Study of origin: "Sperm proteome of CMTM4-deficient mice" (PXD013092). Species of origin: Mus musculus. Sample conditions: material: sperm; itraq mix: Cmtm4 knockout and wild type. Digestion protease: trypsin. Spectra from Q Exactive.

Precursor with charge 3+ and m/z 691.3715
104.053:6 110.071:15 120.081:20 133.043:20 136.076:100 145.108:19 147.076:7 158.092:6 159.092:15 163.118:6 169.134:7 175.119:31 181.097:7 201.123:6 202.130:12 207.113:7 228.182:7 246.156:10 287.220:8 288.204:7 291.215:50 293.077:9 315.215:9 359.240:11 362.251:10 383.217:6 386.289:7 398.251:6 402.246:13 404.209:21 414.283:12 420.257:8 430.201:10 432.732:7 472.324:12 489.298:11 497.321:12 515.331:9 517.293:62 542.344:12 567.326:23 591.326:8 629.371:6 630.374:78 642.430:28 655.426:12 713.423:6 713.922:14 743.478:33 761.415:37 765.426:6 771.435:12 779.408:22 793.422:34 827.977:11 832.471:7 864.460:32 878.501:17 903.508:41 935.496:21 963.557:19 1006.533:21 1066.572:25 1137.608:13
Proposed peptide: [iTRAQ4plex]-VGLTN[Deamidated]YAAAYC[Carbamidomethyl]TGLLLAR (0.70)
Measured neutral mass: 2071.093 Da
Annotated peaks: 136.076: Y immonium | 903.508: y8 | 793.422: b6 | 743.478: y7 | 864.460: b7 | 175.119: y1 | 642.430: y6 | 1066.572: y9 | 1006.533: b9 | 935.496: b8 | 133.043: C(cam) immonium | 145.108: whole tag | 1137.608: y10 | 472.324: y4 | 414.283: b3 | 497.321: b4-H2O | 359.240: y3 | 246.156: y2 | 515.331: b4 | 386.289: a3 | 765.426: a6 | 158.092: y1-NH3